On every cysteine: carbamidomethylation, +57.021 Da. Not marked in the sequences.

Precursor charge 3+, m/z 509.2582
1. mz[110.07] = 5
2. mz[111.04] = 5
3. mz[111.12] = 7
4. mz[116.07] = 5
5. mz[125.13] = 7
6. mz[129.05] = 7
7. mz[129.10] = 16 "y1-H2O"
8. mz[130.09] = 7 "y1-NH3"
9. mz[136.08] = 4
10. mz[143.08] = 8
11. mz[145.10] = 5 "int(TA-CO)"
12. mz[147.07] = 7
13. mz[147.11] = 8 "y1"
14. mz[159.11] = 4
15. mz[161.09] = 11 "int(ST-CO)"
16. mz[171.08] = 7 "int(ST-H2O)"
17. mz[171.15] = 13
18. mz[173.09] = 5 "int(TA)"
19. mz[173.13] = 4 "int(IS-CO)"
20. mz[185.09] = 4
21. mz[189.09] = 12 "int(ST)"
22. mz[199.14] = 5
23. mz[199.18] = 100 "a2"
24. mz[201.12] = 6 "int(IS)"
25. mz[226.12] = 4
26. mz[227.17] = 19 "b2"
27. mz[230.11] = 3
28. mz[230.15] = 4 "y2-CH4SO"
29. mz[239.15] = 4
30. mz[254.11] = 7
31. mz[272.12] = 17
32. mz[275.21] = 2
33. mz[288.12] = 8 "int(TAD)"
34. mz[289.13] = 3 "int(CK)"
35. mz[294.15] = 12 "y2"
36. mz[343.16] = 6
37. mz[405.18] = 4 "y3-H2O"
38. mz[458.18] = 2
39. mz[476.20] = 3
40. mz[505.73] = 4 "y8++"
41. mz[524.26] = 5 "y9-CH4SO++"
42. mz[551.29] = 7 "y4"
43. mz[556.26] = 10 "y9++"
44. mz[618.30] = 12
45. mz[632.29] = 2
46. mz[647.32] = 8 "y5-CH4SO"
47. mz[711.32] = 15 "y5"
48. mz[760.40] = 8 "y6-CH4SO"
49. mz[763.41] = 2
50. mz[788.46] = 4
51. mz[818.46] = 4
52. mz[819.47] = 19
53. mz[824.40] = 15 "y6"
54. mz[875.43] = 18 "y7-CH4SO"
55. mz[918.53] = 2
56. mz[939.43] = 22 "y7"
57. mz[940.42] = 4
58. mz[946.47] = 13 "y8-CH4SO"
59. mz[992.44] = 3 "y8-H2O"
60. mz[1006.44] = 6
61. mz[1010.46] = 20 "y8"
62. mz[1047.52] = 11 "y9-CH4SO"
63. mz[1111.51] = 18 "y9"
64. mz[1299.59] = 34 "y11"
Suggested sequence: LISTTADLCKEM(ox)K
Match probability: 99%
Also possible: none
Modifications: oxidation on M12; Monoisotopic mass: 1524.7528 Da; Bonds covered: 9 of 12; Taxon: Sordaria macrospora; Neutral mass: 1524.753 Da; Order not shown by the fragments: S3-T4, K10-E11

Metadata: The sample analysed here came from Sordaria macrospora. The sample: strain: R19027 (wild type); genotype: wild type; genome: PRJNA391581; material: mycelium; time: 7 days; medium: BMM liquid medium; method: trypsin digestion, pH 8. enzyme=trypsin.